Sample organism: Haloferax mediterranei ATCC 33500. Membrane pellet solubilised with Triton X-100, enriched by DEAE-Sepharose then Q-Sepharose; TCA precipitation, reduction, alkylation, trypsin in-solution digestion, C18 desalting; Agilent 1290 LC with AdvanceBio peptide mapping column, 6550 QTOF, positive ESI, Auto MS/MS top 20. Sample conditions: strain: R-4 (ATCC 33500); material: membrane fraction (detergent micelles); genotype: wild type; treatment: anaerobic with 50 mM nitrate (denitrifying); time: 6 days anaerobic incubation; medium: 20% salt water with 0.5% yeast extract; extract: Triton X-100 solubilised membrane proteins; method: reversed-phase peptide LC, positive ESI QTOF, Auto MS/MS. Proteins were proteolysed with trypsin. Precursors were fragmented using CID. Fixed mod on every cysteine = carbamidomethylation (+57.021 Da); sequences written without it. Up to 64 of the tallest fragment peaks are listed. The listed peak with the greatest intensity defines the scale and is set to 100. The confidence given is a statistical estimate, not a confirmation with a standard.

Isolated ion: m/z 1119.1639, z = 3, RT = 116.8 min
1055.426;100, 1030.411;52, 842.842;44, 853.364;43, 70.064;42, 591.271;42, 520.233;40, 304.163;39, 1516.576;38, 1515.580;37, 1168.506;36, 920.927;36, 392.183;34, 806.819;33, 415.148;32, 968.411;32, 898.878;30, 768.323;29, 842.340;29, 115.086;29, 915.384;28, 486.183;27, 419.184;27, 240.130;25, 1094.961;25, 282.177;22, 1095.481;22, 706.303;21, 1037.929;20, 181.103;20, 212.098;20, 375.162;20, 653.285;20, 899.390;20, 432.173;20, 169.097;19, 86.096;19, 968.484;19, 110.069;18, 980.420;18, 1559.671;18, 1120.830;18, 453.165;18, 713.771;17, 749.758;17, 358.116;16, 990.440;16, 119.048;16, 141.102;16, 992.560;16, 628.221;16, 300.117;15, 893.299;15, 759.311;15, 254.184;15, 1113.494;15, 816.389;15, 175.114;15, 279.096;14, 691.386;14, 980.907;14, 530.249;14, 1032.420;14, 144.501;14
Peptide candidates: {"DHAETVDFDPDSDAPAIYDLLSDFDATDER": "90%"}
Modifications: none; Formula: C144H207N35O58; Theoretical neutral mass: 3354.4324 Da; Mass error: +11.2 ppm; Intensity explained: 70%; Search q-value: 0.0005; Neutral mass: 3354.470 Da; Order not fixed by the main ion series: D1-E4, T5-V6, P10-A14, E29-R30
Peaks accounted for:
* 1055.43 = y9
* 1030.41 = b9
* 842.84 = b16++ 13C
* 853.36 = y7
* 70.06 = Imm-P
* 591.27 = y5
* 520.23 = y4
* 304.16 = y2
* 1516.58 = b14 13C
* 1515.58 = b14
* 1168.51 = y10
* 920.93 = y16++
* 392.18 = int IYD
* 806.82 = b15++
* 415.15 = int DPDS
* 968.41 = y8
* 898.88 = b17++
* 768.32 = b7
* 842.34 = b16++
* 915.38 = b8
* 486.18 = int PDSDA
* 419.18 = y3
* 282.18 = int PAI
* 706.30 = y6
* 1037.93 = b19++
* 653.29 = b6
* 169.10 = int AP
* 86.10 = Imm-L/I
* 110.07 = Imm-H
* 980.42 = b18++
* 1559.67 = y13
* 453.17 = b4
* 713.77 = b13-H2O++
* 141.10 = int AP-CO
* 300.12 = int PDS
* 1113.49 = precursor-NH3+++
* 279.10 = int YD